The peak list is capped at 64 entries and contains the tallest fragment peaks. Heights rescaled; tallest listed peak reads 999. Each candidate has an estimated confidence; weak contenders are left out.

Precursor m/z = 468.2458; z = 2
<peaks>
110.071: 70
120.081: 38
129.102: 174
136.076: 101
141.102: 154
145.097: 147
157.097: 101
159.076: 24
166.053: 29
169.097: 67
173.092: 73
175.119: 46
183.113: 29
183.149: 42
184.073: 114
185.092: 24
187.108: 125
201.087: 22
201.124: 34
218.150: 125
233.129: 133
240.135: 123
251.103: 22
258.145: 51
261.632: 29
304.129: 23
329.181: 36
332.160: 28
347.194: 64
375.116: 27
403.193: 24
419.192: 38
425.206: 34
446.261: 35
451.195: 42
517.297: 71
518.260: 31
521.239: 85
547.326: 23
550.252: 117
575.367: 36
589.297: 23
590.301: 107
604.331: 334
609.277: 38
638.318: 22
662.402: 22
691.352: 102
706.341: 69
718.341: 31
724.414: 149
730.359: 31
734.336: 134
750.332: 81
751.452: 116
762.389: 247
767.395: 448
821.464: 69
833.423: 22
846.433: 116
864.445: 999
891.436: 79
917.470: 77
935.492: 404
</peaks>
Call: APYSAVEKA
ID confidence: confident, 99%
Mods: none; Formula: C42H66N10O14; Error: +1.1 ppm; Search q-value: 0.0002; Order taken from the database: none
Annotated peaks: 218.150 -> y2+ | 347.194 -> y3+ | 446.261 -> y4+ | 517.297 -> y5+ | 604.331 -> y6+ | 767.395 -> y7+ | 864.445 -> y8+ | 169.097 -> b2+ | 332.160 -> b3+ | 419.192 -> b4+ | 589.297 -> b6+ | 718.341 -> b7+ | 846.433 -> b8+ | 201.124 -> y2-NH3+ | 329.181 -> y3-H2O+ | 141.102 -> a2+ | 159.076 -> int SA | 240.135 -> int EK-H2O | 251.103 -> int YS | 258.145 -> int EK | 518.260 -> int PYSAV | 136.076 -> imm Y

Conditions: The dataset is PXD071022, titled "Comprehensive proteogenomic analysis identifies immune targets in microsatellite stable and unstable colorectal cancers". In terms of species, the sample is from Homo sapiens. The sample: material: primary tumor tissue (colon); clinical group: colorectal adenocarcinoma; extract: HLA class I peptides (W6/32 immunoprecipitation). Protease treatment was omitted before the peptides were measured. Mass spectrometer: Orbitrap Ascend.